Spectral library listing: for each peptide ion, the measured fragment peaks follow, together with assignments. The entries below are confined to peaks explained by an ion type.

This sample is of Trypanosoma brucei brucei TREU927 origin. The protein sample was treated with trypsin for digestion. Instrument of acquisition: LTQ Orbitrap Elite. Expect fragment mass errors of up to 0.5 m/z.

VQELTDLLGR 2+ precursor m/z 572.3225
<pre>
211.14; 14 (b2-NH3+),
228.13; 45 (b2+),
232.19; 15 (y2+),
345.27; 12 (y3+),
357.19; 21 (b3+),
358.17; 2 (b3+ isotope),
453.33; 2 (b4-NH3+),
458.34; 15 (y4+),
459.43; 3 (y4+ isotope),
470.43; 15 (b4+),
514.08; 9 (y9-H2O++),
522.96; 16 (y9++),
563.54; 40 (p-H2O++),
674.47; 41 (y6+),
675.55; 11 (y6+ isotope),
686.55; 5 (b6+),
787.59; 36 (y7+),
788.68; 9 (y7+ isotope),
799.44; 6 (b7+),
800.62; 2 (b7+ isotope),
912.63; 12 (b8+),
913.74; 4 (b8+ isotope),
916.62; 100 (y8+),
917.69; 34 (y8+ isotope),
969.71; 2 (b9+)
</pre>
Match probability: 99%

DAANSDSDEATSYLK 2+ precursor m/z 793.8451
<pre>
258.05; 15 (b3+),
260.16; 16 (y2+),
372.12; 25 (b4+),
423.28; 42 (y3+),
424.14; 11 (y3+ isotope),
441.27; 9 (b5-H2O+),
459.14; 23 (b5+),
510.31; 78 (y4+),
511.30; 9 (y4+ isotope),
556.18; 8 (b6-H2O+),
557.16; 10 (b6-NH3+),
574.25; 14 (b6+),
611.36; 62 (y5+),
612.45; 10 (y5+ isotope),
643.28; 11 (b7-H2O+),
656.48; 54 (y12-H2O++),
661.24; 8 (b7+),
665.27; 38 (y12++ or y6-NH3+),
682.42; 53 (y6+),
683.44; 24 (y6+ isotope),
692.05; 99 (y13-H2O++),
700.92; 87 (y13++),
811.45; 25 (y7+),
887.37; 8 (b9-H2O+),
888.40; 18 (b9-NH3+),
889.46; 10 (b9-NH3+ isotope),
905.46; 17 (b9+),
926.44; 52 (y8+),
927.55; 9 (y8+ isotope),
959.43; 15 (b10-NH3+),
976.39; 17 (b10+),
1013.51; 86 (y9+),
1014.54; 20 (y9+ isotope),
1059.39; 13 (b11-H2O+),
1060.42; 16 (b11-NH3+),
1077.43; 19 (b11+),
1110.50; 9 (y10-H2O+),
1128.51; 100 (y10+),
1129.48; 33 (y10+ isotope),
1146.53; 14 (b12-H2O+),
1164.40; 8 (b12+),
1215.60; 98 (y11+),
1216.56; 29 (y11+ isotope),
1309.59; 13 (b13-H2O+),
1311.58; 13 (y12-H2O+),
1312.60; 25 (y12-NH3+),
1329.62; 45 (y12+),
1330.61; 22 (y12+ isotope),
1423.66; 9 (b14-NH3+),
1440.73; 13 (b14+),
1441.58; 12 (b14+ isotope)
</pre>
Match probability: 99%

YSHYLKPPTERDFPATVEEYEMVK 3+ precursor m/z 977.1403
<pre>
388.14; 5 (b3+),
523.21; 5 (a4+),
551.19; 8 (b4+),
552.13; 1 (b4+ isotope),
646.34; 4 (b5-H2O+),
647.30; 2 (b5-H2O+ isotope),
664.40; 20 (b5+),
665.38; 6 (b5+ isotope),
669.38; 3 (y5+),
744.30; 3 (b12++),
792.38; 6 (b6+),
793.52; 2 (b6+ isotope),
894.08; 23 (y22+++),
927.39; 4 (y7+),
1066.74; 3 (b18++),
1069.79; 100 (y18++),
1127.61; 2 (y9+),
1131.22; 8 (b19++),
1133.88; 19 (y19++),
1190.10; 9 (y20++),
1212.80; 2 (b20++),
1272.02; 11 (y21++),
1277.34; 12 (b21++),
1342.58; 3 (b22++),
1442.72; 5 (y12+)
</pre>
Match probability: 99%

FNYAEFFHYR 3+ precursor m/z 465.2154
<pre>
245.10; 8 (b2-NH3+),
262.08; 17 (b2+),
385.28; 5 (y5++),
425.26; 2 (b3+),
440.89; 8 (y6-H2O++),
449.80; 16 (y6++),
479.23; 2 (b4-NH3+),
485.37; 24 (y7++),
566.95; 100 (y8++),
615.28; 14 (y9-NH3++ or y9-H2O++),
624.00; 24 (y9++)
</pre>
Match probability: 99%